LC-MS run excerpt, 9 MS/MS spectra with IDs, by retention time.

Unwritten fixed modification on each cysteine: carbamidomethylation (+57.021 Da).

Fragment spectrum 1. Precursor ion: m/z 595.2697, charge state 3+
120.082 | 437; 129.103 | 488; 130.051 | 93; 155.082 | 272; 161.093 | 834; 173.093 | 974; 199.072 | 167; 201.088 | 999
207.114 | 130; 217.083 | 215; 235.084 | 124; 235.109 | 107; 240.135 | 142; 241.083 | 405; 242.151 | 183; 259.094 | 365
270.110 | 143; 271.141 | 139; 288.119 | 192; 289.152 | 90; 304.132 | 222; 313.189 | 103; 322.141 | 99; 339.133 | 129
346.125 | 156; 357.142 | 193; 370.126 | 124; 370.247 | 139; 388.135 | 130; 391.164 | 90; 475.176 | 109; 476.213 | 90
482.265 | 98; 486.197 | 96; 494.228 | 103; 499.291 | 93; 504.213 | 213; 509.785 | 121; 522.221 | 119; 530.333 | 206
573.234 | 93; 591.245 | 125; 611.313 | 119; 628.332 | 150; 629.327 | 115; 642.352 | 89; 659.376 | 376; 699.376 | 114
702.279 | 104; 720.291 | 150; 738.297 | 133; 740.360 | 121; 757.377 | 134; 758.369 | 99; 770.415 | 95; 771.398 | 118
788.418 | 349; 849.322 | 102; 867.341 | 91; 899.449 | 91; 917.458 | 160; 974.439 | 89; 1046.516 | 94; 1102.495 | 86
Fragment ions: 161.093 y2; 289.152 y3; 530.333 y5; 659.376 y6; 788.418 y7; 917.458 y8; 201.088 b2; 288.119 b3; 522.221 b5; 738.297 b7; 867.341 b8; 271.141 y3-18; 642.352 y6-17; 770.415 y7-18; 771.398 y7-17; 899.449 y8-18; 270.110 b3-18; 357.142 b4-18; 504.213 b5-18; 591.245 b6-18; 720.291 b7-18; 849.322 b8-18; 173.093 a2; 494.228 a5; 199.072 int(ES-18); 207.114 int(SF-28); 217.083 int(ES); 235.109 int(SF); 241.083 int(EE-18); 242.151 int(LQ); 259.094 int(EE); 304.132 int(SSF-18); 313.189 int(LQA); 322.141 int(SSF); 346.125 int(SEE); 370.126 int(EEE-18); 370.247 int(KLQ); 388.135 int(EEE); 499.291 int(EKLQ); 120.082 F immonium
Ranking:
- AESSFSEEEEEKLQAA | 0.99
Modified residues: none; Protein: COMM domain-containing protein 10 (COMMD10, Q9Y6G5); Species: Homo sapiens

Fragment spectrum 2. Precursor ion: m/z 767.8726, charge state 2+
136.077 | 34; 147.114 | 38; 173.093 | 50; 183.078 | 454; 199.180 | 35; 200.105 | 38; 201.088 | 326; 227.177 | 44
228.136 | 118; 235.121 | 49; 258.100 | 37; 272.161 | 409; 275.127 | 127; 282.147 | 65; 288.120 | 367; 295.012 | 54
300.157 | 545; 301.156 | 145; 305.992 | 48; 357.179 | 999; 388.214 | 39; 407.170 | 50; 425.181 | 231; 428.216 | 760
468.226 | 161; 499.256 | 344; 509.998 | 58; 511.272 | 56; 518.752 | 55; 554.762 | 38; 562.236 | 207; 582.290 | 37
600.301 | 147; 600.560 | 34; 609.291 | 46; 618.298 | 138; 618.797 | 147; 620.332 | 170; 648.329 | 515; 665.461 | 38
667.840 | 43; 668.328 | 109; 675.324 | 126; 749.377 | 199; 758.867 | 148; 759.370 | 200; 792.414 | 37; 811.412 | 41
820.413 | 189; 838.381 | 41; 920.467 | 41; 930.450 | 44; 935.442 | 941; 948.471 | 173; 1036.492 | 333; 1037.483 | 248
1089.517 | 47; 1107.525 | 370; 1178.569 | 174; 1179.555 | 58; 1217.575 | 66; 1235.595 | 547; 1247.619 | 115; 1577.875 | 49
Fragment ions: 288.120 y3; 425.181 y4; 562.236 y5; 675.324 y6; 838.381 y7; 935.442 y8; 468.226 y8^2+; 1036.492 y9; 518.752 y9^2+; 1107.525 y10; 1178.569 y11; 1235.595 y12; 618.298 y12^2+; 667.840 y13^2+; 201.088 b2; 300.157 b3; 357.179 b4; 428.216 b5; 499.256 b6; 600.301 b7; 1247.619 b12; 407.170 y4-18; 1089.517 y10-18; 1217.575 y12-18; 609.291 y12-18^2+; 183.078 b2-18; 282.147 b3-18; 582.290 b7-18; 173.093 a2; 272.161 a3; 758.867 prec-18^2+; 200.105 int(GAA); 228.136 int(AVG); 235.121 int(HP); 275.127 int(HH); 388.214 int(LHH); 511.272 int(PYLH); 648.329 int(PYLHH); 136.077 Y immonium; 618.797 y12^2+ isotope; 759.370 prec-18^2+ isotope
Ranking:
- [Acetyl]-SAVGAATPYLHHPGD | 0.99
Modified residues: acetylation on the N-terminus; Protein: COMM domain-containing protein 5 (COMMD5, Q9GZQ3); Species: Homo sapiens

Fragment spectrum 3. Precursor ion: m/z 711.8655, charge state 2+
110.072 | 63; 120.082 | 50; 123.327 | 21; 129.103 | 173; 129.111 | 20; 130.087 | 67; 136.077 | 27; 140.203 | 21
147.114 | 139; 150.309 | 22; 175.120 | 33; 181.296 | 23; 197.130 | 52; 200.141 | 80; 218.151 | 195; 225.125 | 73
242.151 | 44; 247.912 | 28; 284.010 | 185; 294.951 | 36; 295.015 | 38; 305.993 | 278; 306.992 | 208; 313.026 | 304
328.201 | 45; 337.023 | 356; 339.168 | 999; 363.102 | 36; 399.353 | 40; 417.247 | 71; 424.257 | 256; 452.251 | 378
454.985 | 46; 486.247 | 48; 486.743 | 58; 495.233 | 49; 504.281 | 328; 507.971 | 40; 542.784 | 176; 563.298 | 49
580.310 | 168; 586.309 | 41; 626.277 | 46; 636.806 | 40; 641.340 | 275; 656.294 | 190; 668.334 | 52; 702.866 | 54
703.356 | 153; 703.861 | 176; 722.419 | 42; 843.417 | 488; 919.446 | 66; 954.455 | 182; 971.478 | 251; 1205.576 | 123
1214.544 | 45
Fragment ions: 147.114 y1; 218.151 y2; 417.247 y4; 504.281 y5; 641.340 y6; 843.417 y8; 971.478 y9; 486.247 y9^2+; 542.784 y10^2+; 225.125 b2; 339.168 b3; 452.251 b4; 580.310 b5; 919.446 b8; 1205.576 b11; 129.103 y1-18; 130.087 y1-17; 200.141 y2-18; 328.201 y3-18; 954.455 y9-17; 495.233 b9-17^2+; 197.130 a2; 424.257 a4; 702.866 prec-18^2+; 703.356 prec-17^2+; 242.151 int(LQ); 110.072 H immonium; 703.861 prec-17^2+ isotope
Ranking:
- [Gln->pyro-Glu]-QLNLQMAHSAQAK | 0.99
Modified residues: cyclisation to pyroglutamate on the N-terminus; Protein: COMM domain-containing protein 10 (COMMD10, Q9Y6G5); Species: Homo sapiens

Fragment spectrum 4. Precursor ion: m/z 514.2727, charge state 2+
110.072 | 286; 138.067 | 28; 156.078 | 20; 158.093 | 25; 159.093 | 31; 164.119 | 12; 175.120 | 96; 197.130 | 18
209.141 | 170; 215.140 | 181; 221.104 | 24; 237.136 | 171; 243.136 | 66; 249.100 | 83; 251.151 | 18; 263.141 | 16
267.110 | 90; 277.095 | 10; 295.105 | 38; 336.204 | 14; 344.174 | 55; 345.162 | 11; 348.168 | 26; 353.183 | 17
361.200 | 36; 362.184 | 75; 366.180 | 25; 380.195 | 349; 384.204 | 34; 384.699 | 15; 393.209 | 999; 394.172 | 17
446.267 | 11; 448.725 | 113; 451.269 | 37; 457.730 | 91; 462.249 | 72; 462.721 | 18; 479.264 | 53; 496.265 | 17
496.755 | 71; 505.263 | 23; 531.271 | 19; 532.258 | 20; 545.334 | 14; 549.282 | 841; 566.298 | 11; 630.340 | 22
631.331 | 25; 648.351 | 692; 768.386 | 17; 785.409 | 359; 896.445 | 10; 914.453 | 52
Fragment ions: 175.120 y1; 361.200 y2; 462.249 y3; 549.282 y4; 648.351 y5; 785.409 y6; 393.209 y6^2+; 914.453 y7; 457.730 y7^2+; 243.136 b2; 380.195 b3; 479.264 b4; 566.298 b5; 158.093 y1-17; 344.174 y2-17; 531.271 y4-18; 532.258 y4-17; 630.340 y5-18; 768.386 y6-17; 384.204 y6-18^2+; 384.699 y6-17^2+; 896.445 y7-18; 448.725 y7-18^2+; 362.184 b3-18; 215.140 a2; 451.269 a4; 505.263 prec-18^2+; 209.141 int(HV-28); 237.136 int(HV); 249.100 int(EH-18); 267.110 int(EH); 348.168 int(EHV-18); 366.180 int(EHV); 110.072 H immonium; 159.093 W immonium
Ranking:
- LEHVSTWR | 0.99
Modified residues: none; Protein: COMM domain-containing protein 9 (COMMD9, Q9P000); Species: Homo sapiens

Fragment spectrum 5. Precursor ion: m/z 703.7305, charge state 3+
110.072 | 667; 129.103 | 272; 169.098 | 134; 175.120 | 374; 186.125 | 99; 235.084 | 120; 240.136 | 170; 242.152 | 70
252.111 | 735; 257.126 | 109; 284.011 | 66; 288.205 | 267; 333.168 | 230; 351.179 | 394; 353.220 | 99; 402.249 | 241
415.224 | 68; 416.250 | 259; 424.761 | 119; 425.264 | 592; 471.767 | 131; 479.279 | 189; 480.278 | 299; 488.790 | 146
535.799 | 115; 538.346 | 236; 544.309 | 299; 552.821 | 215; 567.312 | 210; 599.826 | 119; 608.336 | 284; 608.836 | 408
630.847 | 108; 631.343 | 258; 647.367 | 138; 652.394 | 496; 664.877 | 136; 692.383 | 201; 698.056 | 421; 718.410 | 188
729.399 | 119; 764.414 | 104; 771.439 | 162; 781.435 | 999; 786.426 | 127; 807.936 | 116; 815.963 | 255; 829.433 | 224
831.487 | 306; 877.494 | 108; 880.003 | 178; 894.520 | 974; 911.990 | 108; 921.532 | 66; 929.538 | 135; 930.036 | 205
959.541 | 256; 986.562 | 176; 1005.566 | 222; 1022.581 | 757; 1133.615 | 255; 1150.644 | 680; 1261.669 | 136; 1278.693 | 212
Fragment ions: 175.120 y1; 288.205 y2; 425.264 y3; 538.346 y4; 652.394 y5; 781.435 y6; 894.520 y7; 1022.581 y8; 1150.644 y9; 1278.693 y10; 815.963 y14^2+; 880.003 y15^2+; 929.538 y16^2+; 986.562 y17^2+; 252.111 b2; 351.179 b3; 479.279 b4; 647.367 b6; 718.410 b7; 831.487 b8; 416.250 b8^2+; 959.541 b9; 480.278 b9^2+; 544.309 b10^2+; 608.336 b11^2+; 664.877 b12^2+; 729.399 b13^2+; 786.426 b14^2+; 764.414 y6-17; 877.494 y7-17; 1005.566 y8-17; 1133.615 y9-17; 567.312 y9-17^2+; 1261.669 y10-17; 630.847 y10-18^2+; 631.343 y10-17^2+; 235.084 b2-17; 333.168 b3-18; 471.767 b9-17^2+; 535.799 b10-17^2+; 599.826 b11-17^2+; 698.056 prec-17^3+; 169.098 int(PA); 240.136 int(PAA); 242.152 int(LQ); 257.126 int(QQ); 353.220 int(PAAL); 110.072 H immonium; 608.836 b11^2+ isotope; 930.036 y16^2+ isotope
Ranking:
- HNVKPAALQQQLENIHLR | 0.99
Modified residues: none; Protein: COMM domain-containing protein 10 (COMMD10, Q9Y6G5); Species: Homo sapiens

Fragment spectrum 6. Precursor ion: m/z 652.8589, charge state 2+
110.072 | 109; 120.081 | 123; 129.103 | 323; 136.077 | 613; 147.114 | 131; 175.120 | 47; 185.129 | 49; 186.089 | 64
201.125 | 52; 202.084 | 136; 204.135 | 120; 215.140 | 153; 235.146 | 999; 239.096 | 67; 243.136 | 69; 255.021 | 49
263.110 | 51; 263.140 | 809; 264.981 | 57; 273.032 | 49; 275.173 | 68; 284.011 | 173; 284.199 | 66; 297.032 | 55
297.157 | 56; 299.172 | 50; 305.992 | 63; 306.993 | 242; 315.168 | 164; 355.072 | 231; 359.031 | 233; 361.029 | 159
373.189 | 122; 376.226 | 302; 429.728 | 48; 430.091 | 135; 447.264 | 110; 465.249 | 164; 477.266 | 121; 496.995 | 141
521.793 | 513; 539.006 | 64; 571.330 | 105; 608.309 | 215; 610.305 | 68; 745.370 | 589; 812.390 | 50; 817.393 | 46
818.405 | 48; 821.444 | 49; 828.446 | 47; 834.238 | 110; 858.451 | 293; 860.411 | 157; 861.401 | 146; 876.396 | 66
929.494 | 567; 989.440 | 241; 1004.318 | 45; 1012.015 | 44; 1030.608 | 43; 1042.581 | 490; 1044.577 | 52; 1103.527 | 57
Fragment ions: 147.114 y1; 204.135 y2; 275.173 y3; 477.266 y5; 608.309 y6; 745.370 y7; 373.189 y7^2+; 858.451 y8; 429.728 y8^2+; 1042.581 y10; 521.793 y10^2+; 571.330 y11^2+; 263.140 b2; 376.226 b3; 447.264 b4; 828.446 b7; 929.494 b8; 465.249 b8^2+; 129.103 y1-18; 235.146 a2; 185.129 int(IA); 284.199 int(VIA); 110.072 H immonium; 136.077 Y immonium
Ranking:
- YVIALHMTTAGK | 0.99
Modified residues: none; Protein: Recoverin (RCVRN, P35243); Species: Homo sapiens

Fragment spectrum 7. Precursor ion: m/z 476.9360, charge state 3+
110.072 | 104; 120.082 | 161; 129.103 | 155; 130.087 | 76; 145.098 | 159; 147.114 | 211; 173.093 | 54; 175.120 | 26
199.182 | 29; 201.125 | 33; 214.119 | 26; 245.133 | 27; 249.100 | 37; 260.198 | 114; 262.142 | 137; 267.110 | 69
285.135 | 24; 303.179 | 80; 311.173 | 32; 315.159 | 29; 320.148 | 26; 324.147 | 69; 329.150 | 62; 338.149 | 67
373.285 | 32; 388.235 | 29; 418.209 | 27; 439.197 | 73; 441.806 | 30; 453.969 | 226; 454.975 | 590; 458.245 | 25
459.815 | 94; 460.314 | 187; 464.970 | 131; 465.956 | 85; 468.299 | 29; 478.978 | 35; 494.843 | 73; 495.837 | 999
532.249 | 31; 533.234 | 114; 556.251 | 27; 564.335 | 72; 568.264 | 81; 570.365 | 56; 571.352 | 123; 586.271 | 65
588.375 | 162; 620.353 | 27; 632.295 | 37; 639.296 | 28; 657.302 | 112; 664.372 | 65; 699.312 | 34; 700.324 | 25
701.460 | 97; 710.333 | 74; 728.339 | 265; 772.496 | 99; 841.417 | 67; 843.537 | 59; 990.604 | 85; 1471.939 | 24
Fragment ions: 147.114 y1; 260.198 y2; 373.285 y3; 460.314 y4; 588.375 y5; 701.460 y6; 772.496 y7; 843.537 y8; 990.604 y9; 564.335 y10^2+; 664.372 y12^2+; 173.093 b2; 439.197 b4; 586.271 b5; 657.302 b6; 728.339 b7; 841.417 b8; 129.103 y1-18; 130.087 y1-17; 570.365 y5-18; 571.352 y5-17; 639.296 b6-18; 320.148 b6-18^2+; 710.333 b7-18; 145.098 a2; 201.125 int(SL); 249.100 int(EH-18); 267.110 int(EH); 285.135 int(HF); 338.149 int(AEH); 110.072 H immonium; 120.082 F immonium
Ranking:
- TAEHFAALQSLLK | 0.99
Modified residues: none; Protein: COMM domain-containing protein 9 (COMMD9, Q9P000); Species: Homo sapiens

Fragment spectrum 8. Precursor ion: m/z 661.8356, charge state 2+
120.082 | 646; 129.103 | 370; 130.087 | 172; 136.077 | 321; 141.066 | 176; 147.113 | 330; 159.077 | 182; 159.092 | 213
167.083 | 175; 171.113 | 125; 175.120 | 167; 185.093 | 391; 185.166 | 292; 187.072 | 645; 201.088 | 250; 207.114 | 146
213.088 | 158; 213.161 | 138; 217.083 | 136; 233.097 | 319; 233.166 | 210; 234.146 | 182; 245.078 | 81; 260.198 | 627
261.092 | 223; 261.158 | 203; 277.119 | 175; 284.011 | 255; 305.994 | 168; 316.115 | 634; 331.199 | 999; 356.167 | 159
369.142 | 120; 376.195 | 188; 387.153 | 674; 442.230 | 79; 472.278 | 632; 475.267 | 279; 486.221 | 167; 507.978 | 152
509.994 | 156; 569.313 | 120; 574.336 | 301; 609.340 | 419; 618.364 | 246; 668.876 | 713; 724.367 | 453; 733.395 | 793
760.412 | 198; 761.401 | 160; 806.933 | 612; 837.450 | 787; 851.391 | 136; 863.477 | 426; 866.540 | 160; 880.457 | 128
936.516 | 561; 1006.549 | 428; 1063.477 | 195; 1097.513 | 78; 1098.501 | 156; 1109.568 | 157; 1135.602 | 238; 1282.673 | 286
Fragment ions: 147.113 y1; 260.198 y2; 472.278 y4; 609.340 y5; 724.367 y6; 837.450 y7; 936.516 y8; 187.072 b2; 316.115 b3; 387.153 b4; 486.221 b5; 851.391 b8; 1063.477 b10; 129.103 y1-18; 130.087 y1-17; 369.142 b4-18; 159.077 a2
Ranking:
- ADEAVLDHPDLK | 0.99
Modified residues: none; Protein: COMM domain-containing protein 3 (COMMD3, Q9UBI1); Species: Homo sapiens

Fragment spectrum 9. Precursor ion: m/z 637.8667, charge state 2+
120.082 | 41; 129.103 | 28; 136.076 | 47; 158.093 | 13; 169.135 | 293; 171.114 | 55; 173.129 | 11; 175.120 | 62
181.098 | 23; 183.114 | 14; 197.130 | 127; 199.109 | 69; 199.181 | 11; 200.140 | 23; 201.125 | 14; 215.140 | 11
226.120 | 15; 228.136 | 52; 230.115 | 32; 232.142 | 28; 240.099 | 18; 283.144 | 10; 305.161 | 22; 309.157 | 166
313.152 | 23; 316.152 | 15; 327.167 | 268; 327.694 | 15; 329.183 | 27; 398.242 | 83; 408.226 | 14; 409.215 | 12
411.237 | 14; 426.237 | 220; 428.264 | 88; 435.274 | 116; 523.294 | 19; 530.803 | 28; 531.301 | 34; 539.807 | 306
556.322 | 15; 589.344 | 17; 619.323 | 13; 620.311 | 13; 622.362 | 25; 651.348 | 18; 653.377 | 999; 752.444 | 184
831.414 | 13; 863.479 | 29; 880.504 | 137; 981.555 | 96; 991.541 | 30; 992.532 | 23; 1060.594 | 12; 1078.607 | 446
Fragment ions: 175.120 y1; 232.142 y2; 428.264 y4; 556.322 y5; 653.377 y6; 752.444 y7; 880.504 y8; 981.555 y9; 1078.607 y10; 539.807 y10^2+; 589.344 y11^2+; 197.130 b2; 523.294 b5; 622.362 b6; 158.093 y1-17; 411.237 y4-17; 863.479 y8-17; 1060.594 y10-18; 530.803 y10-18^2+; 169.135 a2; 171.114 int(PT-28); 181.098 int(PT-18); 199.109 int(PT); 200.140 int(QV-28); 226.120 int(PQ); 228.136 int(QV); 230.115 int(TQ); 309.157 int(PTQ-18); 327.167 int(PTQ); 329.183 int(TQV); 426.237 int(VPTQ); 651.348 int(PTQVPQ); 531.301 y10-18^2+ isotope
Ranking:
- PVPTQVPQPVGR | 0.99
Modified residues: none; Protein: Coiled-coil domain-containing protein 22 (CCDC22, O60826); Species: Homo sapiens

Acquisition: Sample source (organism): Homo sapiens. Tandem mass spectra were obtained by HCD.